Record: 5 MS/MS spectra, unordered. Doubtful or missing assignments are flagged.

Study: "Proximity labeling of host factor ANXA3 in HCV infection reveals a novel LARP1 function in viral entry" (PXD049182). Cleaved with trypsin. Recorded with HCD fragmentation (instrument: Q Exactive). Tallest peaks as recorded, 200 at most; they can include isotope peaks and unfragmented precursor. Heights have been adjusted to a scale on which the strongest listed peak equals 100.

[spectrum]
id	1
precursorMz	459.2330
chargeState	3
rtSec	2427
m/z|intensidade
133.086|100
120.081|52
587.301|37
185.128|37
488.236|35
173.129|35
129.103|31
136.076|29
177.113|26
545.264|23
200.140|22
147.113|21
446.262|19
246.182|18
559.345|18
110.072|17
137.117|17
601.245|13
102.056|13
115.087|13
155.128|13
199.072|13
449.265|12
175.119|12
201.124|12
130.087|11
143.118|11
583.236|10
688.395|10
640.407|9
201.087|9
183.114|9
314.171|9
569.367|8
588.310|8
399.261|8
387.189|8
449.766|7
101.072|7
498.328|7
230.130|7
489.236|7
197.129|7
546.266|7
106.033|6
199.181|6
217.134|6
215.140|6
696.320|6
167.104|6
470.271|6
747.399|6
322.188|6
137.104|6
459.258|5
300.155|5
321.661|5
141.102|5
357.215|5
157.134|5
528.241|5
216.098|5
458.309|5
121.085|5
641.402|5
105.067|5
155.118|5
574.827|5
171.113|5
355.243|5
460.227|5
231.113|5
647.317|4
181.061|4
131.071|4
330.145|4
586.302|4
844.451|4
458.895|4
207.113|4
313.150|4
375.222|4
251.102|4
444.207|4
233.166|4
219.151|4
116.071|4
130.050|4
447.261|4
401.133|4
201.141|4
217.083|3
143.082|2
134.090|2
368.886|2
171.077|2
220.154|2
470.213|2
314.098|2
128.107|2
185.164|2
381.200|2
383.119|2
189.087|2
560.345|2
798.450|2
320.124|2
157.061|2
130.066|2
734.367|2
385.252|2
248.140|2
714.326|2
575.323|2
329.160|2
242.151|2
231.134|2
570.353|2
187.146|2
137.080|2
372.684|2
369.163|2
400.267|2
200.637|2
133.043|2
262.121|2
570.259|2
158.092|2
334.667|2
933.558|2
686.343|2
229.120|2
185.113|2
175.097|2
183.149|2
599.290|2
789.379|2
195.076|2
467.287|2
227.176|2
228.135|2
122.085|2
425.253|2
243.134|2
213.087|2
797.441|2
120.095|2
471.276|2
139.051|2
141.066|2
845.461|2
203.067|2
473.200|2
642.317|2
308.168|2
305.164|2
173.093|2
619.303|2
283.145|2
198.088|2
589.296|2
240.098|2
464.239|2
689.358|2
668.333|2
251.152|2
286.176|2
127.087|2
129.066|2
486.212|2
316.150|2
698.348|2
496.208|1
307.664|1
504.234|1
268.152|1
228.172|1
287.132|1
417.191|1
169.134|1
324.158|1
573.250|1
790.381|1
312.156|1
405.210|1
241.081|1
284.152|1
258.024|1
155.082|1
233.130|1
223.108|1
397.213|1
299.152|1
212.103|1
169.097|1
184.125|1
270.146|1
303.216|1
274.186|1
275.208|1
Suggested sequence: M(ox)K(+8)FNPFVTSDR(+10), near certain
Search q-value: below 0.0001
Peak labels:
| m/z | ion |
|---|---|
| 120.081 | imm(F) |
| 587.301 | y5 |
| 185.128 | y1 |
| 488.236 | y4 |
| 545.264 | b4 |
| 588.310 | y5 isotope |
| 387.189 | y3 |
| 489.236 | y4 isotope |
| 546.266 | b4 isotope |
| 300.155 | y2 |
| 321.661 | b5++ |
| 528.241 | b4-NH3 |
| 121.085 | imm(F) isotope |
| 313.150 | b5-NH3++ |
| 220.154 | b2-CH4SO |
| 734.367 | y6 |
| 789.379 | b6 |
| 642.317 | b5 |
| 464.239 | y8-H2O++ |
| 790.381 | b6 isotope |

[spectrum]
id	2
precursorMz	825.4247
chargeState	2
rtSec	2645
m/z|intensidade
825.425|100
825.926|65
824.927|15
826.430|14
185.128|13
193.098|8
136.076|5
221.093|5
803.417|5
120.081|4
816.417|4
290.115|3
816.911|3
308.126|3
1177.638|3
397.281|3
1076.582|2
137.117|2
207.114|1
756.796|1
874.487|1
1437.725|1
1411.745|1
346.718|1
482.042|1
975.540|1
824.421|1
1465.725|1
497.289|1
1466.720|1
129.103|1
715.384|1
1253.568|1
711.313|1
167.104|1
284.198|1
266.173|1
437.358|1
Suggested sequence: GYSFTTTAER(+10)EIVR(+10), likely
Peak labels:
| m/z | ion |
|---|---|
| 825.425 | p++ |
| 825.926 | p++ isotope |
| 826.430 | p++ 2nd isotope |
| 185.128 | y1 |
| 193.098 | a2 |
| 136.076 | imm(Y) |
| 221.093 | b2 |
| 120.081 | imm(F) |
| 816.417 | p-H2O++ |
| 290.115 | b3-H2O |
| 816.911 | p-H2O++ isotope |
| 308.126 | b3 |
| 1177.638 | y10-H2O |
| 397.281 | y3 |
| 1437.725 | a13 |
| 1411.745 | y12-H2O |
| 975.540 | y8-H2O |
| 1465.725 | b13 |
| 497.289 | y8++ |
| 1466.720 | b13 isotope |
| 715.384 | y12++ |
| 1253.568 | b11 |
| 284.198 | y2 |

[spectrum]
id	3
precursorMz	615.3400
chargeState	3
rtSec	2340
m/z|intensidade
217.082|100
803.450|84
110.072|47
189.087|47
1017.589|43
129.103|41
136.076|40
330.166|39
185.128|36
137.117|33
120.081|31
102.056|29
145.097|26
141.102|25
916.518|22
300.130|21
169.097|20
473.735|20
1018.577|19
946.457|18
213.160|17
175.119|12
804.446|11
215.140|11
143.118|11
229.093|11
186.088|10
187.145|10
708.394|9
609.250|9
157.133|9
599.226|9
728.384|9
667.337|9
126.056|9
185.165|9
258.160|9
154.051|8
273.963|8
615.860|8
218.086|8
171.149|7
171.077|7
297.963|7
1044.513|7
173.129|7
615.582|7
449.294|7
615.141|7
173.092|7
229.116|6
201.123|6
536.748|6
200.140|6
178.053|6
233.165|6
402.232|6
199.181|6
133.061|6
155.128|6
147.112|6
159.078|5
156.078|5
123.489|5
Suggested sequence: SELVANNVTLPAGEQR(+10)K(+8), near certain
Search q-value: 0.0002
Peak labels:
| m/z | ion |
|---|---|
| 217.082 | b2 |
| 803.450 | y7 |
| 189.087 | a2 |
| 1017.589 | y9 |
| 330.166 | b3 |
| 137.117 | y1-H2O |
| 102.056 | imm(E) |
| 916.518 | y8 |
| 300.130 | internal ANN |
| 708.394 | y13++ |
| 218.086 | b2 isotope |
| 449.294 | y3 |
| 402.232 | y7++ |
| 155.128 | y1 |

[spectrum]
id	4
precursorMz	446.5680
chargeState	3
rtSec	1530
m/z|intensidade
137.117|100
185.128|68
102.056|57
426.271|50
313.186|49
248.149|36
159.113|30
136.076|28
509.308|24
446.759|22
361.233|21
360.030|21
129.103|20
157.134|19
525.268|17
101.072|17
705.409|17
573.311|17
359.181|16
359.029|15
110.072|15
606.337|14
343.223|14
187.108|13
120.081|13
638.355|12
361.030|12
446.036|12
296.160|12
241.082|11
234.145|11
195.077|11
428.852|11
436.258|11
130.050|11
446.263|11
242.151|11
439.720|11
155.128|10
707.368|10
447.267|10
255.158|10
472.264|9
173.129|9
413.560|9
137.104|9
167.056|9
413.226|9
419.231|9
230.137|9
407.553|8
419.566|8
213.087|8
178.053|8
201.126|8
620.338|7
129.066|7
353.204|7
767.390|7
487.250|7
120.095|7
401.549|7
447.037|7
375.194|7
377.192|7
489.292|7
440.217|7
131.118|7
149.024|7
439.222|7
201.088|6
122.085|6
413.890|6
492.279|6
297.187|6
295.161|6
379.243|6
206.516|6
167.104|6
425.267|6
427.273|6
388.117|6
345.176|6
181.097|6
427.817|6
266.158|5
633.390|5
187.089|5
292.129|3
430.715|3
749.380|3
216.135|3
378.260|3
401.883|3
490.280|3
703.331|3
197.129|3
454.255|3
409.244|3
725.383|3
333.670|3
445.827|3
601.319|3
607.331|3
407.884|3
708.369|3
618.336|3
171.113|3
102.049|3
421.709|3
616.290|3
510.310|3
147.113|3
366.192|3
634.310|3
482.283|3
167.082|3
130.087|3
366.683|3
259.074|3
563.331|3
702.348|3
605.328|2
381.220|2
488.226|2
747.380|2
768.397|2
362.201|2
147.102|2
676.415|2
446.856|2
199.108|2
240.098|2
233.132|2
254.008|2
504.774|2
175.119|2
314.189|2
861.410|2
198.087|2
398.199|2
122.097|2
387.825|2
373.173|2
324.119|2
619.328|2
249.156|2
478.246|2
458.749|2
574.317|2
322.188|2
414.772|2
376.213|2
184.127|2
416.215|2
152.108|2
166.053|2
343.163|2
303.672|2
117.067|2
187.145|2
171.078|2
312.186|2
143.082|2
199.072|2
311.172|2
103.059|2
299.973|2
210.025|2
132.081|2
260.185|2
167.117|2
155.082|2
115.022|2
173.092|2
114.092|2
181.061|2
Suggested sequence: EK(+8)LQEEM(ox)LQR(+10), near certain
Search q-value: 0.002
Peak labels:
| m/z | ion |
|---|---|
| 185.128 | y1 |
| 102.056 | a1 |
| 426.271 | y3 |
| 313.186 | y2 |
| 248.149 | b2-H2O |
| 509.308 | y4-CH4SO |
| 361.233 | b3-H2O |
| 101.072 | imm(Q) |
| 573.311 | y4 |
| 638.355 | y5-CH4SO |
| 296.160 | y2-NH3 |
| 767.390 | y6-CH4SO |
| 489.292 | b4-H2O |
| 379.243 | b3 |
| 427.273 | y3 isotope |
| 266.158 | b2 |
| 378.260 | internal K(+8)LQ |
| 490.280 | b4-NH3 |
| 409.244 | y3-NH3 |
| 618.336 | b5-H2O |
| 510.310 | y4-CH4SO isotope |
| 702.348 | y5 |
| 747.380 | b6-H2O |
| 768.397 | y6-CH4SO isotope |
| 314.189 | y2 isotope |
| 574.317 | y4 isotope |
| 343.163 | y5-NH3++ |
| 103.059 | a1 isotope |
| 167.117 | y1-H2O |

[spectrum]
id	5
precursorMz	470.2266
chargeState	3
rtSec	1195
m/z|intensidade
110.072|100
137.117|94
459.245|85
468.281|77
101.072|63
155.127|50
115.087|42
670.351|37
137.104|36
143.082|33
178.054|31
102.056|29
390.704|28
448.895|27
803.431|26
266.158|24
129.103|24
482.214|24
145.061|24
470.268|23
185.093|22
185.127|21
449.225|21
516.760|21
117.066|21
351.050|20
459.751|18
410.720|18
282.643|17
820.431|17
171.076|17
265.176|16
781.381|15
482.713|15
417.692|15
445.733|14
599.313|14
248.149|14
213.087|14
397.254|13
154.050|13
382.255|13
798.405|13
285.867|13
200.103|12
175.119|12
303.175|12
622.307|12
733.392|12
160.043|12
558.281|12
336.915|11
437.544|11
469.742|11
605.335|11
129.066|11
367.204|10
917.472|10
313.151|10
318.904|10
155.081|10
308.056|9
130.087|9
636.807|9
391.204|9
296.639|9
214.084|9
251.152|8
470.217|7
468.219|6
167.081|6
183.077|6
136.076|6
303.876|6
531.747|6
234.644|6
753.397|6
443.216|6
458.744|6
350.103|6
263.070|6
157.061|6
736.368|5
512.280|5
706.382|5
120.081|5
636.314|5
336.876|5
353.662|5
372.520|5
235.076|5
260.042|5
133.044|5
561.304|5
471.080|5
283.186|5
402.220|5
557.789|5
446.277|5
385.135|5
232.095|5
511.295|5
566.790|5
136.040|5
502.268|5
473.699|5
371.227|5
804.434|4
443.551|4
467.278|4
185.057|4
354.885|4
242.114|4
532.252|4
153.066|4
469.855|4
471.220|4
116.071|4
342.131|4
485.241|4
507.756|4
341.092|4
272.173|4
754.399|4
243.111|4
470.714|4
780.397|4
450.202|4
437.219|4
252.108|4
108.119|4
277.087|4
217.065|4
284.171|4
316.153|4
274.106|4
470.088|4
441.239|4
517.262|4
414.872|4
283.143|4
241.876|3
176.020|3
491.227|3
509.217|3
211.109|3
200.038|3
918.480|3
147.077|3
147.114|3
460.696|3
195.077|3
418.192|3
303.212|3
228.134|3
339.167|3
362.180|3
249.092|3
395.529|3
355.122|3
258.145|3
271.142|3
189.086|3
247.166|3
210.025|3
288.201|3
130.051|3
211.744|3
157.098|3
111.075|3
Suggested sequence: M(ox)EELHNQEVQK(+8), very likely
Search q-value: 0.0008
Peak labels:
| m/z | ion |
|---|---|
| 110.072 | imm(H) |
| 137.117 | y1-H2O |
| 101.072 | imm(Q) |
| 155.127 | y1 |
| 102.056 | imm(E) |
| 448.895 | p-CH4SO+++ |
| 266.158 | y2-NH3 |
| 265.176 | y2-H2O |
| 445.733 | y7++ |
| 213.087 | b2-CH4SO |
| 382.255 | y3 |
| 622.307 | y10-H2O++ |
| 558.281 | y9-NH3++ |
| 753.397 | y6 |
| 736.368 | y6-NH3 |
| 283.186 | y2 |
| 557.789 | y9-H2O++ |
| 511.295 | y4 |
| 566.790 | y9++ |
| 502.268 | y8++ |
| 342.131 | b3-CH4SO |
| 754.399 | y6 isotope |
| 437.219 | y7-NH3++ |
| 277.087 | b2 |
| 249.092 | a2 |
| 111.075 | imm(H) isotope |